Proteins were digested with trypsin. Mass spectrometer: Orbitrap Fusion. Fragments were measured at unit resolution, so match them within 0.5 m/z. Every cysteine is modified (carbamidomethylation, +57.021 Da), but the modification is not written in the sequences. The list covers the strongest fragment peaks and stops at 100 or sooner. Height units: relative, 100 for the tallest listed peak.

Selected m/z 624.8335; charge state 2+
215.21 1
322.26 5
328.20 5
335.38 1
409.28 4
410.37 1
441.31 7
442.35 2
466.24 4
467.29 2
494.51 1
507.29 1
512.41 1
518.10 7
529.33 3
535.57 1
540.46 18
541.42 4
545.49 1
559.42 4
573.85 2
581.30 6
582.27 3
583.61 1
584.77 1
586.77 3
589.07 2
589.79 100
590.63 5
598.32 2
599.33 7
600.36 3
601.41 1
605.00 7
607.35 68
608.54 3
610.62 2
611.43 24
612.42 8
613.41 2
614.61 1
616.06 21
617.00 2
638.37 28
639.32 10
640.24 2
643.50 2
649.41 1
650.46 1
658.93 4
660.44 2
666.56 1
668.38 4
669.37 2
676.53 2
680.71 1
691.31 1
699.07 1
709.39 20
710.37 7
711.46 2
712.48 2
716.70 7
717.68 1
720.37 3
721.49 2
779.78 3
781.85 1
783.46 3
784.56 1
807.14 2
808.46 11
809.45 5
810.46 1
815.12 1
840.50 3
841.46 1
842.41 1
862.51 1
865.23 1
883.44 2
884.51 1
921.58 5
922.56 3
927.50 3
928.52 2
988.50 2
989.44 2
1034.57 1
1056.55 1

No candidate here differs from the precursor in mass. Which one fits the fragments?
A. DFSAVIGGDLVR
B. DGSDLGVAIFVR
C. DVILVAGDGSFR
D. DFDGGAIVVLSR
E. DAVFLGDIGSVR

Selected: C, DVILVAGDGSFR.

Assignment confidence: near certain, 99%
Interpreted peaks:
322.26	y2
328.20	b3
409.28	y3
410.37	y3+i
441.31	b4
442.35	b4+i
466.24	y4
540.46	b5
541.42	b5+i
581.30	y5
582.27	y5+i
611.43	b6
612.42	b6+i
616.06	precursor-H2O²⁺
638.37	y6
639.32	y6+i
668.38	b7
669.37	b7+i
709.39	y7
710.37	y7+i
783.46	b8
784.56	b8+i
808.46	y8
809.45	y8+i
840.50	b9
841.46	b9+i
921.58	y9
922.56	y9+i
927.50	b10
928.52	b10+i